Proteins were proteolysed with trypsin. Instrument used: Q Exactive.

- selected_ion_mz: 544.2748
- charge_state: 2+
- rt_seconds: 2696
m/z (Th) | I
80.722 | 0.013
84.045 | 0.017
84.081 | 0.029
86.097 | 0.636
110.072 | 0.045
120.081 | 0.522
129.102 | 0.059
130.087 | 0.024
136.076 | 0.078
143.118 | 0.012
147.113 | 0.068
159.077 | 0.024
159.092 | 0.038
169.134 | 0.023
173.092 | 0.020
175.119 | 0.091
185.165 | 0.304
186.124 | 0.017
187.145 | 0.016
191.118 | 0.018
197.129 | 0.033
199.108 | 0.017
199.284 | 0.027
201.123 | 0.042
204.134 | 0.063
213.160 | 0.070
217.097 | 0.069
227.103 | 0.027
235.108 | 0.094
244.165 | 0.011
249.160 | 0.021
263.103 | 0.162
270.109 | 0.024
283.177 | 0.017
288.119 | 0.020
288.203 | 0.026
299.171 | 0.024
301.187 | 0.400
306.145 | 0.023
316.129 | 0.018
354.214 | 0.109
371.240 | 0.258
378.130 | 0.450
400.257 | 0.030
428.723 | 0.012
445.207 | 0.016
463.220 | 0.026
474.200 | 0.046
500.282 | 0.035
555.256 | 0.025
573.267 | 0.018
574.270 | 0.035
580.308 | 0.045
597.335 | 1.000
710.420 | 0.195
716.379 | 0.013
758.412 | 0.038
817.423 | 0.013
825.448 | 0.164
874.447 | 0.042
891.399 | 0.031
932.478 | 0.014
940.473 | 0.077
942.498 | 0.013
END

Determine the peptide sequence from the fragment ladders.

Neutral precursor mass: 1086.535 Da, from m/z 544.2748 at charge 2+.

In the y series, reading runs from the C-terminus and begins at water plus a proton (19.018):
y1 175.119: +156.101 = R
y3 371.240: +196.121 = a mass that would fit P + V
y4 500.282: +129.042 = E
y5 597.335: +97.053 = P
y6 710.420: +113.085 = L/I
y7 825.448: +115.028 = D
y8 940.473: +115.025 = D
How far from the last y ion to MH+? 147.07 = F

Stepping through the b ions from the N-terminus, beginning from a proton (1.007):
b2 263.103: +262.096 = a mass that would fit D + F, or M + M
b3 378.130: +115.027 = D

From these steps alone: FDDLPE<gap 196.121>R. L stands for leucine or isoleucine, which have the same mass.

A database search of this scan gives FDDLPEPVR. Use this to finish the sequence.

PV accounts for the 196.121 gap (calc. 196.121).
The whole peptide comes to 1086.535 Da, against 1086.535 measured.

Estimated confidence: 0.99
Peak annotations: {"immonium E-H2O": 84.045, "immonium L/I": 86.097, "immonium F": 120.081, "internal-PV-CO": 169.134, "y(1)": 175.119, "internal-PV": 197.129, "internal-PE-CO": 199.108, "internal-PE": 227.103, "a(2)": 235.108, "b(2)": 263.103, "y(5)++": 299.171, "y(3)-NH3": 354.214, "y(3)": 371.240, "b(3)": 378.130, "y(4)": 500.282, "y(5)-NH3": 580.308, "y(5)": 597.335, "y(6)": 710.420, "y(7)": 825.448, "y(8)": 940.473}